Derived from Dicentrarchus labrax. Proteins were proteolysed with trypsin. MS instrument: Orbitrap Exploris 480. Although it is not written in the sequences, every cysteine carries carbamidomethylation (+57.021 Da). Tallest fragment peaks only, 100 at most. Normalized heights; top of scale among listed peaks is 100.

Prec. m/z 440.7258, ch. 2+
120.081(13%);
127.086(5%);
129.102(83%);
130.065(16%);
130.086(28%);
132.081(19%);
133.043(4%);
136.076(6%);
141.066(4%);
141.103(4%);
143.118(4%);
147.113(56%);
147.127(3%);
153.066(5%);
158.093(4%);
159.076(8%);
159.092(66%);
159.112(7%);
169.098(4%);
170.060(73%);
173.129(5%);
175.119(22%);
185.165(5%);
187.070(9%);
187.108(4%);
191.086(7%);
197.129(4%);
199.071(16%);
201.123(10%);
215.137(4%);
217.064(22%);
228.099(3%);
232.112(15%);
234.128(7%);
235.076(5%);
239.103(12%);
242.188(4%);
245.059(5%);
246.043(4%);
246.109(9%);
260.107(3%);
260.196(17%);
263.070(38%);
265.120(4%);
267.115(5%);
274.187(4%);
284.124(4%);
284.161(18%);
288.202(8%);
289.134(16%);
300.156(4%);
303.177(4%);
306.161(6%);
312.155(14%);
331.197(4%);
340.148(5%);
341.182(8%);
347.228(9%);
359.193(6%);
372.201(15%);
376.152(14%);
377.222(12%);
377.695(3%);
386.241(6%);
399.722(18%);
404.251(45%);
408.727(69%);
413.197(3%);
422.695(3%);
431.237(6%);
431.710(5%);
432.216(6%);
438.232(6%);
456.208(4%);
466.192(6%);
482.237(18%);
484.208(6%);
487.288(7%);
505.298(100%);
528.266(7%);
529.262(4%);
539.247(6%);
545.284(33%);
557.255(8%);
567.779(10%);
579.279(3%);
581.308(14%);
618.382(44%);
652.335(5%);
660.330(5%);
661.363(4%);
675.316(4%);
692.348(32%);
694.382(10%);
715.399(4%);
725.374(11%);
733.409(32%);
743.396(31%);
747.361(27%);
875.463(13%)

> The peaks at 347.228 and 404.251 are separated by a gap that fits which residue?
The spacing of 57.023 matches glycine (G), whose residue mass is 57.021.

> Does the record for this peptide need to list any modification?
Yes, the following: oxidation on M1.

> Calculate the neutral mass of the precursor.
The neutral mass is 879.437 Da, from (m/z − 1.00728) × 2.

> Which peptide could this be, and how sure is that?
  M[+15.9949]DLTGSLK (99%)

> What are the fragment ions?
y1 +K: 147.113
y2 +L: 260.196
y3 +S: 347.228
y4 +G: 404.251
y5 +T: 505.298
y6 +L: 618.382
y7 +D: 733.409
b2 +M[+15.9949]D: 263.070
b3 +L: 376.152
y1-H2O: 129.102
y1-NH3: 130.086
y2-H2O: 242.188
y4-H2O: 386.241
y5-H2O: 487.288
y7-H2O: 715.399
b2-CH4SO: 199.071
b2-H2O: 245.059
b3-CH4SO: 312.155
b6-CH4SO: 557.255
a2: 235.076
precursor-CH4SO^2: 408.727
precursor-NH3^2: 432.216
int TGS-H2O: 228.099
int TGS: 246.109
int LTGS: 359.193

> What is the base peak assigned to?
Peak at m/z 505.298, assigned y5: the last 5 residues (TGSLK), charge 1+.

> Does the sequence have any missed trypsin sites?
Missed sites: 0.

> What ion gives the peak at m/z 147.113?
What appears at m/z 147.113 is y1, namely the last residue (K), charge 1+.